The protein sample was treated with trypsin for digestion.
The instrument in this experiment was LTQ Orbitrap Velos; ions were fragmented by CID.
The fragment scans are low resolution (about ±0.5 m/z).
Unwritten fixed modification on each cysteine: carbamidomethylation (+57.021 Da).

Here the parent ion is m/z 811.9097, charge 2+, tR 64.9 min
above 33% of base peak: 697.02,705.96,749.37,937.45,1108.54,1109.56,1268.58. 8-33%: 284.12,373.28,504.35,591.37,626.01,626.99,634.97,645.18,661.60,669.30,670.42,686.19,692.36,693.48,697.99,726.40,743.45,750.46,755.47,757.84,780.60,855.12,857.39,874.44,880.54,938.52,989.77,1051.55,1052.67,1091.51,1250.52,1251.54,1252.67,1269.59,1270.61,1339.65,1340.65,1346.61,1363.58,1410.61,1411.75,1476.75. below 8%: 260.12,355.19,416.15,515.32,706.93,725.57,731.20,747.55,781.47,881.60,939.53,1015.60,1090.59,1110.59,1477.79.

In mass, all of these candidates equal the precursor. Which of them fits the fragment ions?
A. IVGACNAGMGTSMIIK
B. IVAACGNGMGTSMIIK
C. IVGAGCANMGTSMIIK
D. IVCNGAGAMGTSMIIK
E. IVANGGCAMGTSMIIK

B
How many b and y ions does each candidate match? 17 for A, 26 for B, 15 for C, 16 for D and 18 for E.

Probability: 99%
Peak annotations:
y7	749.37
y11	1108.54
y14++	705.96
y12	1268.58
y9	937.45
y11 isotope	1109.56
y14-H2O++	697.02
y12 isotope	1269.59
y12++	634.97
y13++	670.42
y8	880.54
y7 isotope	750.46
y10	1051.55
y14	1410.61
y5	591.37
y13	1339.65
y9 isotope	938.52
y3	373.28
y6	692.36
b9-NH3	857.39
y13 isotope	1340.65
b13	1250.52
b14	1363.58
y14 isotope	1411.75
y10 isotope	1052.67
y15++	755.47
y11-NH3 or a12	1091.51
b15	1476.75
b7-NH3	669.30
b9	874.44
y4	504.35
b8-NH3	726.40
b14-NH3	1346.61
b3	284.12
b7	686.19
b8	743.45
y8 isotope	881.60
b11-NH3	1015.60
y11-H2O	1090.59
b4	355.19
y2	260.12
b15 isotope	1477.79
b5	515.32